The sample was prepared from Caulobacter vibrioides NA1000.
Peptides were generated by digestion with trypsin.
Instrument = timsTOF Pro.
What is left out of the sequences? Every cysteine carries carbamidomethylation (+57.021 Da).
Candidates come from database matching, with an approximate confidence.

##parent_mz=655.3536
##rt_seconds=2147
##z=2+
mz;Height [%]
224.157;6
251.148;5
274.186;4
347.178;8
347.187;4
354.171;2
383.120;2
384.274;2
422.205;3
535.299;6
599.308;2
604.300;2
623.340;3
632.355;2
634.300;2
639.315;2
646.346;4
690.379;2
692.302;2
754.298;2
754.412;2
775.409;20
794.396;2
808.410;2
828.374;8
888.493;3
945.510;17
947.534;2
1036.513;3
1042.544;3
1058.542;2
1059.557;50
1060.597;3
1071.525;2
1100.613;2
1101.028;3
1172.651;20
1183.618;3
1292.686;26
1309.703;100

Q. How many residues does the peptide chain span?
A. Number of residues: 11.

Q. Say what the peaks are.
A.
m/z 274.186: y2 +VR
m/z 775.409: y6
m/z 888.493: y7 +L
m/z 945.510: y8 +G
m/z 1059.557: y9 +N
m/z 1172.651: y10 +L
m/z 251.148: b2 +HL
m/z 535.299: b5 +NGL
m/z 808.410: b7 +SW
m/z 1036.513: b9 +VE
m/z 1042.544: y9-NH3
m/z 347.187: b3-H2O
m/z 646.346: parent-H2O^2+
m/z 1309.703: parent

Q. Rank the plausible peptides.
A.
1) HLNGLSWVEVR	0.99

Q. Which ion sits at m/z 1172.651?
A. Ion y10 is the peak at m/z 1172.651: the last 10 residues (LNGLSWVEVR), charge 1+.

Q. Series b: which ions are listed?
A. b2, b5, b7 and b9.